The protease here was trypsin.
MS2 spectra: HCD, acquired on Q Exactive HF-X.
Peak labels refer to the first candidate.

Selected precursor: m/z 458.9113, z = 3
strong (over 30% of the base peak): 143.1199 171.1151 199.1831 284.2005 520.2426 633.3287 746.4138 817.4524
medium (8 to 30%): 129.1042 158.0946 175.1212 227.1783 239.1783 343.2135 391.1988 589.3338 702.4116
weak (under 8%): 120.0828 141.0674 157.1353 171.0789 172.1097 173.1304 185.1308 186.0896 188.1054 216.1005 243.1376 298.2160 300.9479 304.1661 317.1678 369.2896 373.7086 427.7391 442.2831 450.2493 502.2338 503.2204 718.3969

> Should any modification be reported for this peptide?
Modifications to report: none.

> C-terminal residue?
Arginine (R)

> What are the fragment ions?
* 175.1212 = y1
* 343.2135 = y3
* 172.1097 = y3²⁺
* 442.2831 = y4
* 718.3969 = y6
* 186.0896 = b2
* 158.0946 = a2
* 120.0828 = immonium F

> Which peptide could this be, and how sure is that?
NADEKVEFVPAR
Probability: 0.99

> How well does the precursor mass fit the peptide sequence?
Calc. m/z 458.9053, error +13.2 ppm.

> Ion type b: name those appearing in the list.
b2.

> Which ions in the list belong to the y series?
y1, y3, y4 and y6.